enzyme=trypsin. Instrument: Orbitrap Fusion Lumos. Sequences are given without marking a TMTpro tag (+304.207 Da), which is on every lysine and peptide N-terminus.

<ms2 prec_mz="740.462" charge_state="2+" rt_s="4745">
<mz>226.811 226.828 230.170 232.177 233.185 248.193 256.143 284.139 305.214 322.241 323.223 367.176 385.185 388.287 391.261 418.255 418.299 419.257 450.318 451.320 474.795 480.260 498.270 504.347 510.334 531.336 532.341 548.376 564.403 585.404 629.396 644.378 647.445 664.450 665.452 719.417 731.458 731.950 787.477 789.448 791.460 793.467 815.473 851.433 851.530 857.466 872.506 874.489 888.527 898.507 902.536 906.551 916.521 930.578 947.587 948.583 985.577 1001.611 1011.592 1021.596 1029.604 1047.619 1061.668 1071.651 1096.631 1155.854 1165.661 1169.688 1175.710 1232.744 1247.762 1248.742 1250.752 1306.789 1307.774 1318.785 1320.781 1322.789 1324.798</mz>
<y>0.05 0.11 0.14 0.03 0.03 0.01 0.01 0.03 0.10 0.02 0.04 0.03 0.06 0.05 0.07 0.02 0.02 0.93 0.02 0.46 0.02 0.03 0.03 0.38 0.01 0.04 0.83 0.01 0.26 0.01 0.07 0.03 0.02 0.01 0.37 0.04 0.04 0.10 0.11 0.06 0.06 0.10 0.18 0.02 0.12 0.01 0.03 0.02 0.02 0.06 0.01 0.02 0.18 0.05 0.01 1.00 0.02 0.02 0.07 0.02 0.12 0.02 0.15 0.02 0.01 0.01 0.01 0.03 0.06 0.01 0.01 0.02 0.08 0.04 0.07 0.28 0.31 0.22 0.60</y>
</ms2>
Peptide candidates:
* NLPWTLK	high
PTMs: only the fixed ones; Formula: C58[13C]14H116N12[15N]4O16; Neutral mass: 1478.909 Da; Order not fixed by the main ion series: none
Fragment matches: 451.320 y1, 564.403 y2, 665.452 y3, 851.530 y4, 948.583 y5, 474.795 y5++, 1061.668 y6, 531.336 y6++, 419.257 b1, 532.341 b2, 629.396 b3, 815.473 b4, 916.521 b5, 1029.604 b6, 647.445 y3-H2O, 930.578 y5-H2O, 898.507 b5-H2O, 1011.592 b6-H2O, 391.261 a1, 504.347 a2, 787.477 a4, 888.527 a5, 1001.611 a6, 731.458 parent-H2O++, 731.950 parent-NH3++, 256.143 PW-CO internal, 284.139 PW internal, 367.176 PWT-H2O internal, 385.185 PWT internal, 498.270 LPWT internal, 305.214 tag ion